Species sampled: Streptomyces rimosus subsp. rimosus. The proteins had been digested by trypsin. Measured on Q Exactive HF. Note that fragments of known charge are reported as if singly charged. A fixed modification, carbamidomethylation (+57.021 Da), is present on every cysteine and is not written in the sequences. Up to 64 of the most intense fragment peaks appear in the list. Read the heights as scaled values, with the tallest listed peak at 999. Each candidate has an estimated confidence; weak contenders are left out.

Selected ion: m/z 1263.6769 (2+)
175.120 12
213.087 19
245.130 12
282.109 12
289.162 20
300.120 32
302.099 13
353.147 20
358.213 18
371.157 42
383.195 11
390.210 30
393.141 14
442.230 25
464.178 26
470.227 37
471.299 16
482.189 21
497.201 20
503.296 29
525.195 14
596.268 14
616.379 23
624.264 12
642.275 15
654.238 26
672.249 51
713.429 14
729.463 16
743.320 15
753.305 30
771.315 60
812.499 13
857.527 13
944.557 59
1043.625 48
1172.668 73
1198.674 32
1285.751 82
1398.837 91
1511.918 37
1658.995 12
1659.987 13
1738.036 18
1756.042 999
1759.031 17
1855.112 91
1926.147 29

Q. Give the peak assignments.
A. 175.120 (y1); 289.162 (y3); 390.210 (y4); 503.296 (y5); 616.379 (y6); 729.463 (y7); 857.527 (y8); 944.557 (y9); 1043.625 (y10); 1172.668 (y11); 1285.751 (y12); 1398.837 (y13); 1511.918 (y14); 1658.995 (y15); 1756.042 (y16); 1855.112 (y17); 1926.147 (y18); 302.099 (b3); 672.249 (b7); 771.315 (b8); 1738.036 (y16-H2O); 654.238 (b7-H2O); 753.305 (b8-H2O); 743.320 (a8); 213.087 (int(PD)); 245.130 (int(PF)); 282.109 (int(PDS-H2O)); 300.120 (int(PDS)); 358.213 (int(PFL)); 371.157 (int(PDSA)); 470.227 (int(PDSAV)); 471.299 (int(PFLL)); 713.429 (int(PFLLLE)); 1659.987 (y15+i)

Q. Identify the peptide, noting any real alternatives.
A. GDEPDSAVPFLLLEVSQLLLTGGR
Confidence in the match: very strong